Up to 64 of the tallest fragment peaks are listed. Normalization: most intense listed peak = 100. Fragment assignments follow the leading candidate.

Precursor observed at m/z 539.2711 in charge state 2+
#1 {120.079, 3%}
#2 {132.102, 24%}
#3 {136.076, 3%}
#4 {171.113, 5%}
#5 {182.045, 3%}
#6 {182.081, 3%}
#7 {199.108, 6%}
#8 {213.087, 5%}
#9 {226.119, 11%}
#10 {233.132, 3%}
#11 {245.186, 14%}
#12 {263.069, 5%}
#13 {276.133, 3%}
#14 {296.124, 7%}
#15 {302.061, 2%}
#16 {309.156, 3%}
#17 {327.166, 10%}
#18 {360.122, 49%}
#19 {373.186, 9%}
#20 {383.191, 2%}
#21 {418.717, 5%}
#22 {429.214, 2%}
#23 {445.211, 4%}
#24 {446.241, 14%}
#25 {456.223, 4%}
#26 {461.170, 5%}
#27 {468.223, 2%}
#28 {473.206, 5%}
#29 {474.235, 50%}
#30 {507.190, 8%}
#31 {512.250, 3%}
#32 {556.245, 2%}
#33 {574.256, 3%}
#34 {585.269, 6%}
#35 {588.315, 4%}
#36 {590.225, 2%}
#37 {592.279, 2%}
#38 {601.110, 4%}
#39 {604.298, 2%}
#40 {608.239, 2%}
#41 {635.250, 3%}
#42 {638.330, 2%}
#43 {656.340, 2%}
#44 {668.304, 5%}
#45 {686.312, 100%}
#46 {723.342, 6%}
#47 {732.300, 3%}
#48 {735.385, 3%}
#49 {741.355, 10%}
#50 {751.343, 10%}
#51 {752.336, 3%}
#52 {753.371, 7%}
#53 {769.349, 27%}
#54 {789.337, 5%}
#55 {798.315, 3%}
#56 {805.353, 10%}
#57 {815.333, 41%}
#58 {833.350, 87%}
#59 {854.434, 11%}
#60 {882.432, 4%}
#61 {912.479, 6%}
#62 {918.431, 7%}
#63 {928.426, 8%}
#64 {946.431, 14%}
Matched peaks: y1 = 132.102, y2 = 245.186, y5 = 604.298, b2 = 199.108, b3 = 327.166, b4 = 474.235, b6 = 686.312, b7 = 833.350, b8 = 946.431, y8-CH4SO = 912.479, b3-H2O = 309.156, b4-H2O = 456.223, b6-H2O = 668.304, b7-CH4SO = 769.349, b7-H2O = 815.333, b8-CH4SO = 882.432, b8-H2O = 928.426, a2 = 171.113, a4 = 446.241, a7 = 805.353, int(PD) = 213.087, int(PQ) = 226.119, int(DM[Oxidation]) = 263.069, int(QF) = 276.133, int(PDM[Oxidation]) = 360.122, int(PQF) = 373.186, int(PDM[Oxidation]I) = 473.206, int(FPDM[Oxidation]) = 507.190, int(PQFPD) = 585.269, int(PQFPDM[Oxidation]) = 732.300, immonium F = 120.079
Assignment: TPQFPDM[Oxidation]IL 99%
Molecular formula: C49H76N10O15S
Calculated monoisotopic mass: 1076.5212 Da
Intensity explained: 80%
Cleavages seen: 6 of 8
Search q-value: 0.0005
Protein's organism: Homo sapiens
Stretches of unproven order: T1-P2, P5-D6

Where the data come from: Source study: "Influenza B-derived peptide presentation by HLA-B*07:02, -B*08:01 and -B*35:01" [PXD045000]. Species: Homo sapiens. Sample conditions: strain: C1R.B*35:01; material: B-lymphoblastoid cells; genotype: transfected with HLA-B*35:01; treatment: uninfected; extract: HLA class I peptides immunopurified with W6/32 antibody; fraction: pool 7. The workflow contained no protease digestion step. Instrument for these spectra: Q Exactive.